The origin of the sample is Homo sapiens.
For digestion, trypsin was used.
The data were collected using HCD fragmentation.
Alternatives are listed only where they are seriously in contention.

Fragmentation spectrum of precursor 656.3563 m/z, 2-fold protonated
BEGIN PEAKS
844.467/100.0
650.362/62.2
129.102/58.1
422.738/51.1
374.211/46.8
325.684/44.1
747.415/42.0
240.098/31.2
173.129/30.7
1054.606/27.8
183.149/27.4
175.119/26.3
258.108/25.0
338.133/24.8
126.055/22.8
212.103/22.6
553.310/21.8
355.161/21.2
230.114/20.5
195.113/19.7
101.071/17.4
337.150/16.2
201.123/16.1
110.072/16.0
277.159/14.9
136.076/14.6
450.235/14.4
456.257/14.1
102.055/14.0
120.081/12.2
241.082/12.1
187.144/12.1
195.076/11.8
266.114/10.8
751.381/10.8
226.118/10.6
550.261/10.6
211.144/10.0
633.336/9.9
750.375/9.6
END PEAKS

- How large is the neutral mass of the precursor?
  The neutral mass is 1310.698 Da, from (m/z − 1.00728) × 2.

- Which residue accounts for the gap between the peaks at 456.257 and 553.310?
  Observed 97.053, residue mass 97.053, matched to proline (P).

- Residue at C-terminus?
  It is arginine (R).

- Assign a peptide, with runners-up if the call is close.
  QEPLPPPPPPSR
How sure: almost certain, 99%

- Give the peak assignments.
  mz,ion
844.47,y8
650.36,y6
422.74,y8 2+
374.21,y7 2+
325.68,y6 2+
747.42,y7
240.10,b2-H2O
1054.61,y10
183.15,PL-CO internal
175.12,y1
258.11,b2
338.13,b3-NH3
553.31,y5
355.16,b3
230.11,a2
195.11,PP internal
101.07,a1
337.15,b3-H2O
450.24,b4-H2O
456.26,y4
102.06,imm. E
241.08,b2-NH3
211.14,PL internal
633.34,y6-NH3

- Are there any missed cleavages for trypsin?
  It has none.

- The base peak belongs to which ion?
  m/z 844.467 corresponds to y8, i.e. the last 8 residues (PPPPPPSR), charge 1+.

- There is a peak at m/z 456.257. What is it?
  The annotation at m/z 456.257 is y4, which stands for the last 4 residues (PPSR), charge 1+.